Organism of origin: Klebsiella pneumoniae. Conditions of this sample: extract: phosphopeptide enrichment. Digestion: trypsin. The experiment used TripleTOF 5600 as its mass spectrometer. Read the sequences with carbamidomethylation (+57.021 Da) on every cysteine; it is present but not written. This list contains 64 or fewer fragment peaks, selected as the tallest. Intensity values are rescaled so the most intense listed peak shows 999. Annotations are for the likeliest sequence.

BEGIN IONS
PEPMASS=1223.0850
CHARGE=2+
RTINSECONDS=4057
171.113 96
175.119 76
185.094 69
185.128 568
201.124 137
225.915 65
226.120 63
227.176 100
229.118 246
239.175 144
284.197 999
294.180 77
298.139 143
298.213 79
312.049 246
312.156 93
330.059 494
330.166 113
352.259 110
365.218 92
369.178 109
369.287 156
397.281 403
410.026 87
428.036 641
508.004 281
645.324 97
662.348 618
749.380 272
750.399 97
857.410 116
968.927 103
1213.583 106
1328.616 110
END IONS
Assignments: 284.197 b(3), 662.348 y(6), 185.128 b(2), 397.281 b(4), 749.380 y(7), 369.287 a(4), 298.139 internal-PAE, 330.166 internal-ITD, 1328.616 y(12), 369.178 internal-PAEA, 1213.583 y(11), 227.176 internal-LI, 645.324 y(6)-17, 171.113 internal-AV, 312.156 internal-ITD-18, 365.218 y(3), 294.180 y(2), 185.094 internal-SP
Call: IAVLITDDFEDSEFTSPAEAFK [very likely]
Precursor mass error: -3.3 ppm
Bond coverage: 9 of 21
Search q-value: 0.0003